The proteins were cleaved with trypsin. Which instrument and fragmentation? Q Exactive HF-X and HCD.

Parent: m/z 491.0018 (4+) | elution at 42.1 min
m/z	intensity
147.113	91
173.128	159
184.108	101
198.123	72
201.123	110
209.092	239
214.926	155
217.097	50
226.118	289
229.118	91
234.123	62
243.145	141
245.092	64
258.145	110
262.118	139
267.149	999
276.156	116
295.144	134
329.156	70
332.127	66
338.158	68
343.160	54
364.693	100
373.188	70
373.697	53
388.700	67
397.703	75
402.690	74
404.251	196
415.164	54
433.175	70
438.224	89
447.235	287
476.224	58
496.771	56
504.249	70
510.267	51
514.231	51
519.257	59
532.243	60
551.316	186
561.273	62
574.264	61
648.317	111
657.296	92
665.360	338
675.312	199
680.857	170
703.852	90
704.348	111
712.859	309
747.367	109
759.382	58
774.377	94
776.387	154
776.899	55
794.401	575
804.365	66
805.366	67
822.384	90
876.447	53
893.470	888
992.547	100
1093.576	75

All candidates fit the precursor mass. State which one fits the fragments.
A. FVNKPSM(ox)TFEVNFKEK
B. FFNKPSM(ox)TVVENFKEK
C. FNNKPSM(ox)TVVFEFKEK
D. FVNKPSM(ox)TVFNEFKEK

B. Count the b and y ions that match: 7 for A, 15 for B, 7 for C and 6 for D.

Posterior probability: 99%
Peak assignments: a_2 = 267.149; y_7 = 893.470; y_6 = 794.401; y_5 = 665.360; y_12++ = 712.859; y_7++ = 447.235; y_3 = 404.251; y_4 = 551.316; y_12-CH4SO++ = 680.857; int TV-CO = 173.128; y_6-H2O = 776.387; int NK = 243.145; int FN = 262.118; b_2 = 295.144; y_2 = 276.156; b_6-NH3 = 704.348; int TV = 201.123; y_2-H2O = 258.145; y_8 = 992.547; y_1 = 147.113; int VE = 229.118; y_12-H2O++ = 703.852; y_6++ = 397.703; y_9 = 1093.576; int PSM(ox)T = 433.175; y_6-H2O++ = 388.700; int PSM(ox) = 332.127; int FN-CO = 234.123; int PSM(ox)TV = 532.243; int ENFK = 519.257; b_8-H2O++ = 476.224; y_8++ = 496.771; y_13++ = 776.899; int VEN = 343.160; y_7-NH3 = 876.447